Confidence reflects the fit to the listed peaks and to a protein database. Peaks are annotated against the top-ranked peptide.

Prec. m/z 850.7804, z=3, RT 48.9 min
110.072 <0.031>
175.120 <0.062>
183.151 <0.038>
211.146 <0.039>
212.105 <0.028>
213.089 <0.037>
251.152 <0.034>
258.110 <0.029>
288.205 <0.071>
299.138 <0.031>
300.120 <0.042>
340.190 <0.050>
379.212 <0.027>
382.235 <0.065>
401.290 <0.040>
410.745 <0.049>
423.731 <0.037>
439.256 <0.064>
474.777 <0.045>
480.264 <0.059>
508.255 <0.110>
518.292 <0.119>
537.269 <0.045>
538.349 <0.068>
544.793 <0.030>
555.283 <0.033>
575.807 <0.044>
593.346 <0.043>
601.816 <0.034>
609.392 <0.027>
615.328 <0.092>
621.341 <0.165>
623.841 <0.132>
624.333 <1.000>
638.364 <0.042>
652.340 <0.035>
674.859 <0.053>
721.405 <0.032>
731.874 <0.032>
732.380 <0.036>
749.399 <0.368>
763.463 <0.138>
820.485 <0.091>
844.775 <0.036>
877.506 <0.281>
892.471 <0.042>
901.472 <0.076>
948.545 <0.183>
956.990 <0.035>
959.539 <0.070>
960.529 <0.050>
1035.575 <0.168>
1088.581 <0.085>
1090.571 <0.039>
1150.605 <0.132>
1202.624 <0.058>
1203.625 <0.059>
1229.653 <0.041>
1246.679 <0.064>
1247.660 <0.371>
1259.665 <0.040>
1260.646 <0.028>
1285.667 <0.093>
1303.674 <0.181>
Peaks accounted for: 175.120 y1 +R; 288.205 y2 +L; 401.290 y3 +I; 538.349 y4 +H; 609.392 y5 +A; 763.463 y7 +PG; 382.235 y7(2+); 820.485 y8 +G; 410.745 y8(2+); 877.506 y9 +G; 439.256 y9(2+); 948.545 y10 +A; 474.777 y10(2+); 1035.575 y11 +S; 518.292 y11(2+); 1150.605 y12 +N[+0.9840]; 575.807 y12(2+); 1247.660 y13 +P; 624.333 y13(2+); 674.859 y14(2+) +T; 731.874 y16(2+) +GG; 901.472 y19(2+) +PLE; 1090.571 y22(2+) +HLQ; 258.110 b3 +GAE; 508.255 b5 +LH; 621.341 b6 +L; 749.399 b7 +Q; 423.731 b8(2+) +P; 959.539 b9 +L; 1088.581 b10 +E; 544.793 b10(2+); 1202.624 b12 +GG; 601.816 b12(2+); 1303.674 b13 +T; 652.340 b13(2+); 1229.653 y13-H2O; 615.328 y13-H2O(2+); 892.471 y19-H2O(2+); 956.990 y20-NH3(2+); 732.380 b7-NH3; 1285.667 b13-H2O; 593.346 a6; 721.405 a7; 844.775 precursor-H2O(3+); 183.151 int. PL-CO; 211.146 int. PL; 212.105 int. GGP; 213.089 int. PN[+0.9840]; 251.152 int. LH; 300.120 int. PN[+0.9840]S; 340.190 int. PLE; 379.212 int. HLQ; 555.283 int. PLEGGT; 110.072 imm H; 1203.625 b12+i
Proposed sequence: GAELHLQPLEGGTPN[+0.9840]SAGGPGAHILR
Probability: 99%
Competing matches: none
Intensity explained: 91%
Taxon: Homo sapiens
Precursor neutral mass: 2549.319 Da
Residues the ladder does not order: G1-E3, P20-G21

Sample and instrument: The sample under study is from Homo sapiens. The sample was digested using trypsin. Precursor fragmentation: HCD.